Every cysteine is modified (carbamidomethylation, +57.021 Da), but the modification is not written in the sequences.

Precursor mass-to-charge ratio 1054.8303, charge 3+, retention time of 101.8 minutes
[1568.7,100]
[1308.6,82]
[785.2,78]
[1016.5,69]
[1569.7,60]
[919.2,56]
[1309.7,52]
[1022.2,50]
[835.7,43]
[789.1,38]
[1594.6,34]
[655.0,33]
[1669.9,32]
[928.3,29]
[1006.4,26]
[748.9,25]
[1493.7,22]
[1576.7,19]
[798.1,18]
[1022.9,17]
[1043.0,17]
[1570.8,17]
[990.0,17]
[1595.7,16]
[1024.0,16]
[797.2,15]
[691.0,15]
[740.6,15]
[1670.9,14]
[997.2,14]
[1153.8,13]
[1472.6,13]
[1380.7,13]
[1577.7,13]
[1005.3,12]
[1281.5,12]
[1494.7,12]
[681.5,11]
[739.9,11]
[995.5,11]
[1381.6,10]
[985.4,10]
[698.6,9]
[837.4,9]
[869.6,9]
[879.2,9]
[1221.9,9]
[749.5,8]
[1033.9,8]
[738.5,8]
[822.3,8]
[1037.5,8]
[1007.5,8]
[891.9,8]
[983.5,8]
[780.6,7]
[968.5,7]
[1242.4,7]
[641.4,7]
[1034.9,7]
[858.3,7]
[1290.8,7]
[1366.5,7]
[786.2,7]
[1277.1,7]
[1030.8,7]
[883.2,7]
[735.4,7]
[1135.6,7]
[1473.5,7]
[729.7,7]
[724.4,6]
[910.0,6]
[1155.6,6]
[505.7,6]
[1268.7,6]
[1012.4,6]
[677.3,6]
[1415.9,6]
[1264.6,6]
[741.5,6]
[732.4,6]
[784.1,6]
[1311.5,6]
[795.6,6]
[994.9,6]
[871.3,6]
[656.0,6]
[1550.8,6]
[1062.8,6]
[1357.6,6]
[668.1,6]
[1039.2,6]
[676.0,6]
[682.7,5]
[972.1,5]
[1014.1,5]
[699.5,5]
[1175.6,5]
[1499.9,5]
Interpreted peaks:
m/z 995.5: y(9)
m/z 1308.6: y(12)
m/z 655.0: y(12)++
m/z 1568.7: y(14)
m/z 785.2: y(14)++
m/z 1669.9: y(15)
m/z 835.7: y(15)++
m/z 891.9: y(16)++
m/z 1005.3: y(18)++
m/z 1268.7: y(23)++
m/z 1281.5: b(11)
m/z 1380.7: b(12)
m/z 691.0: b(12)++
m/z 1493.7: b(13)
m/z 1594.6: b(14)
m/z 798.1: b(14)++
m/z 928.3: b(16)++
m/z 1415.9: b(25)++
m/z 968.5: b(9)-H3PO4
m/z 698.6: b(13)-H3PO4++
m/z 1576.7: b(14)-H2O
m/z 748.9: b(14)-H3PO4++
m/z 789.1: b(14)-H2O++
m/z 837.4: b(15)-H2O++
m/z 879.2: b(16)-H3PO4++
m/z 1022.2: precursor-H3PO4+++
m/z 1309.7: y(12) 13C
m/z 1381.6: b(12) 13C
m/z 1494.7: b(13) 13C
m/z 1569.7: y(14) 13C
m/z 1577.7: b(14)-H2O 13C
m/z 1595.7: b(14) 13C
m/z 1670.9: y(15) 13C
Best match: GICES(ph)PDKVSQVLTPYPSESLDTFVDAK (0.98)
Elemental formula: C135H213N32O51PS
Monoisotopic mass: 3161.4516 Da
Mass error: +5.5 ppm
Cleavages seen: 9 of 27
Residues whose order the peaks leave open: G1-S5, P6-S10, P15-Y16, P17-E19, S20-V25, D26-K28

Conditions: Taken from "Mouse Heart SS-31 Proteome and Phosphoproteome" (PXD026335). The sample analysed here came from Mus musculus. Experimental condition: material: heart; extract: phosphopeptide enrichment (Fe-IMAC); method: LTQ Orbitrap Velos, CID ion trap MS/MS. Digestion: trypsin. Note that fragmentation was by CID. Fragments were measured at unit resolution, so match them within 0.5 m/z.